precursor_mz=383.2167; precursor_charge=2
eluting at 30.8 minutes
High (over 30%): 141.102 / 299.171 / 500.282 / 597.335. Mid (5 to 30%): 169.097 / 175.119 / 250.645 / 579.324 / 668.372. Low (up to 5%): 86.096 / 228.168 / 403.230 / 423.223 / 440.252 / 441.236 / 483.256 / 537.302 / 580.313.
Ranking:
1. PAPPLDR	0.95
Formula: C34H56N10O10
Theoretical neutral mass: 764.4181 Da
Precursor error: +1.0 ppm
Share of listed intensity explained: 98%
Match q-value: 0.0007
Protein match: Lipocalin 2 (LCN2, A0A9L0SLH9)
Position in protein: 137-143
Observed mass: 764.419 Da
Cleavage: one end was not made by the enzyme
Residues whose order the peaks leave open: L5-D6
Peak labels: y1 at 175.12 | y3 at 403.23 | y4 at 500.28 | y4++ at 250.65 | y5 at 597.34 | y5++ at 299.17 | y6 at 668.37 | b2 at 169.10 | y4-NH3 at 483.26 | y5-H2O at 579.32 | y5-NH3 at 580.31 | a2 at 141.10 | int PPLD at 423.22 | Imm-L/I at 86.10

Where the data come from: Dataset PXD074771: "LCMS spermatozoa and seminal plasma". Source organism: Equus caballus. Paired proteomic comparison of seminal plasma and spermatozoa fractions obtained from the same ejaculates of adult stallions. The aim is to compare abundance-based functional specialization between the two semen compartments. Ejaculates separated into seminal plasma and sperm pellet; proteins digested and analysed by Vanquish nanoLC with Orbitrap Exploris 240 in DDA mode; Sequest HT search against horse UniProt proteome, 1% FDR. Sample conditions: material: spermatozoa (semen pellet). Cleavage enzyme: trypsin. The technique used to fragment the peptides was HCD.